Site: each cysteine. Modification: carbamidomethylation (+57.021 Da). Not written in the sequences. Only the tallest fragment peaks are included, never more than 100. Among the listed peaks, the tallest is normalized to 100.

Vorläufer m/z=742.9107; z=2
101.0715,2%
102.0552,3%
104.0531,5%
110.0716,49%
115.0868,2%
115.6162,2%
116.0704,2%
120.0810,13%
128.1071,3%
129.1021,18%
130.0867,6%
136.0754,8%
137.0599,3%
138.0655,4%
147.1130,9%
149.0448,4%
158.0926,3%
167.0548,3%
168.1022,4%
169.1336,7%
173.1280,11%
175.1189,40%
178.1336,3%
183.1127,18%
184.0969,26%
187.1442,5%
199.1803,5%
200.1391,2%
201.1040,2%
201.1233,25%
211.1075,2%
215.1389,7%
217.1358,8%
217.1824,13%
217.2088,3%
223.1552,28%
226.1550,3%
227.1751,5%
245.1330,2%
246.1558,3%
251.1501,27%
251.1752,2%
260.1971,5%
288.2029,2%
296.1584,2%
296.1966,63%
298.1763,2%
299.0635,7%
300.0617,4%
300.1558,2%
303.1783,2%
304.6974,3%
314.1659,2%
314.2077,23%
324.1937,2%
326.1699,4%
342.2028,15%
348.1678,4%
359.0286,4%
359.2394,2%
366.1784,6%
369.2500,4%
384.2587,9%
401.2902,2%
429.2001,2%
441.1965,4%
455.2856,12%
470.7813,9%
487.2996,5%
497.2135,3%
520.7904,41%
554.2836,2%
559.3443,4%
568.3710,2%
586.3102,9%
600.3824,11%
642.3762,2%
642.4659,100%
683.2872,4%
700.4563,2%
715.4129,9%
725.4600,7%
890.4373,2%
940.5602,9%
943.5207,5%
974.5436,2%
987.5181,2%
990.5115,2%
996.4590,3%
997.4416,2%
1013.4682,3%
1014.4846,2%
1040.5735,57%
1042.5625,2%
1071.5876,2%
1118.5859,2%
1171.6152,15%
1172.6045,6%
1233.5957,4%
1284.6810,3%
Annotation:
mz,ion
101.0715,imm. Q
104.0531,imm. M
158.0926,y1-NH3
173.1280,a2
175.1189,y1
183.1127,b2-H2O
201.1233,b2
246.1558,y2
296.1966,b3-H2O
314.2077,b3
359.2394,y3
441.1965,PK[Succinyl]D internal
487.2996,y4
520.7904,y8++
554.2836,PK[Succinyl]DI internal
586.3102,y9++
600.3824,y5
715.4129,y6
943.5207,y7
1040.5735,y8
1171.6152,y9
Plausible peptides: {"VTIMPK[Succinyl]DIQLAR": "confident"}
Modified residues: succinylation on K6 | Calculated mass: 1483.8069 Da | Share of listed intensity explained: 39% | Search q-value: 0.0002 | Precursor neutral mass: 1483.807 Da

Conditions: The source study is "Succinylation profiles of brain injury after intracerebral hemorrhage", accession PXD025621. Biological source: Mus musculus. Sample conditions: strain: C57BL/6; material: brain tissue; treatment: sham (saline injection); time: 3 days after surgery; extract: succinyllysine-enriched peptides. Digestion of the proteins employed trypsin. Fragmentation by HCD; spectra measured on Q Exactive HF.